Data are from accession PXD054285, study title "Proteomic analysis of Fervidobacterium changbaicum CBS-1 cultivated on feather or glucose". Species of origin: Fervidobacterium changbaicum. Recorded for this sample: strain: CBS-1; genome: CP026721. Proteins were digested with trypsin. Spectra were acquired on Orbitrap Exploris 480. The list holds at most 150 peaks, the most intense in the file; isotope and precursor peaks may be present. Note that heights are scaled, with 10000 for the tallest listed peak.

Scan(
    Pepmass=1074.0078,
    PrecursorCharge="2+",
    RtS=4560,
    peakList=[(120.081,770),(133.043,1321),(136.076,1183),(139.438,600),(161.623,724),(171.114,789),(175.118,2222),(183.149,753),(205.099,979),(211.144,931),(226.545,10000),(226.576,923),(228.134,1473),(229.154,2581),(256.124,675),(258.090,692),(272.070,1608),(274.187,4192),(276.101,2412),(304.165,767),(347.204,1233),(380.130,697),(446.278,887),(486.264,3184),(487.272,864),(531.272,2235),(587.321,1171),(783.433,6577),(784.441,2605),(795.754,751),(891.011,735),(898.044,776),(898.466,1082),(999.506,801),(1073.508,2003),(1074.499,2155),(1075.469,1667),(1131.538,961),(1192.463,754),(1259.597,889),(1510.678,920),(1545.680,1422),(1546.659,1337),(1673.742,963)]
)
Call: GIGFVQDGNEMTDPVTPDVR (prob. 0.99)
PTMs: none
Calculated mass: 2146.0001 Da
Backbone bonds with an ion: 12 of 19
From protein: Amidohydrolase (CBS1_09760, A0ABX5QU55)
Position in protein: 70-89
Taxon: Fervidobacterium changbaicum
Measured neutral mass: 2146.001 Da
Order taken from the database: G1-I2, F4-V5, D7-N9, E10-M11, P14-V15, P17-D18
Ions assigned: {"120.081": "immonium F", "171.114": "b2", "175.118": "y1", "205.099": "GF internal", "228.134": "b3", "274.187": "y2", "304.165": "GFV internal", "486.264": "y4", "487.272": "y4 13C", "587.321": "y5", "783.433": "y7", "784.441": "y7 13C", "898.466": "y8", "999.506": "y9", "1259.597": "y11", "1545.680": "y14", "1673.742": "y15"}